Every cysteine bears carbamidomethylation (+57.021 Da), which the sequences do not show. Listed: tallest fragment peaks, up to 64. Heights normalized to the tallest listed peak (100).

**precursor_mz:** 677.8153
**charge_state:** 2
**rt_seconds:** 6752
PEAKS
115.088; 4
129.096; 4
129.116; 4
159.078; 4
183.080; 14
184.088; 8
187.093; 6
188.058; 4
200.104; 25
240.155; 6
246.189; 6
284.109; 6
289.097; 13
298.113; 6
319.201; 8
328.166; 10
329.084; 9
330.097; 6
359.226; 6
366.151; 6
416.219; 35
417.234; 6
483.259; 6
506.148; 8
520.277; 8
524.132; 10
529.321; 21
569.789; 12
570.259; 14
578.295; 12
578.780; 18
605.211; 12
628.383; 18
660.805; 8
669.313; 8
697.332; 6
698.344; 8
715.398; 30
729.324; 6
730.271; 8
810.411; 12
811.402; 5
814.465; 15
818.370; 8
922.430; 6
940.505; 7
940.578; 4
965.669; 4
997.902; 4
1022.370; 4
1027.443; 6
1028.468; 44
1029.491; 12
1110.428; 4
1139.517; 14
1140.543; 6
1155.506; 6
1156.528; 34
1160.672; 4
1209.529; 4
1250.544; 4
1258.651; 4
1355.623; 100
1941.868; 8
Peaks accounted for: y5 697.332, y6 +L 810.411, y9 +QGC 1155.506, b2 +AQ 200.104, b3 +Q 328.166, y4-NH3 520.277, b2-NH3 183.080, prec-NH3++ 669.313
First choice: AQQGCLCQYVK (probable)
Modified residues: only the fixed ones
Chemical formula: C56H91N17O18S2
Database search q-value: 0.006
Measured neutral mass: 1353.616 Da
Order not fixed by the main ion series: A1-Q2, G4-C5, C7-K11

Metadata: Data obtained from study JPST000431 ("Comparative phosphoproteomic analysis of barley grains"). Recorded for this sample: organism: Hordeum vulgare; material: seed embryo; extract: phosphopeptide enrichment (HAMMOC). The proteins had been digested by trypsin. Recorded on TripleTOF 5600.